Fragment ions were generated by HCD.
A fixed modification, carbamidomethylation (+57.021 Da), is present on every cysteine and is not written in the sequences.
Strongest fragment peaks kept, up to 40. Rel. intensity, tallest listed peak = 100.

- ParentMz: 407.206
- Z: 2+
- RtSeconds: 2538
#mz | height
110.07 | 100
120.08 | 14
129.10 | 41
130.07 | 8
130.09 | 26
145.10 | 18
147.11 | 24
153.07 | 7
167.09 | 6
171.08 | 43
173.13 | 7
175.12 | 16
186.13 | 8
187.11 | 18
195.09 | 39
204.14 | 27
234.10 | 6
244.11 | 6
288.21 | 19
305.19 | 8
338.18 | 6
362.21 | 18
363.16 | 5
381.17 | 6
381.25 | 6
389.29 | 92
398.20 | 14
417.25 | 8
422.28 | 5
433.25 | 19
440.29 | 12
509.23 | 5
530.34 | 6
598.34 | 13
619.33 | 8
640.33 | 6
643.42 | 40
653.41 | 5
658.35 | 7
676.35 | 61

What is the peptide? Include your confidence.
  HGWAGTGK (firm)

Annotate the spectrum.
110.07 Imm-H; 129.10 y1-H2O; 130.09 y1-NH3; 147.11 y1; 167.09 a2; 186.13 y2-H2O; 187.11 y2-NH3; 195.09 b2; 204.14 y2; 244.11 GW internal; 305.19 y3; 362.21 y4; 363.16 b3-H2O; 381.17 b3; 398.20 prec-H2O^2; 433.25 y5; 509.23 b5; 619.33 y6; 658.35 y7-H2O; 676.35 y7

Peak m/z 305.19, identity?
The annotation at m/z 305.19 is y3, which stands for the last 3 residues (TGK), charge 1+.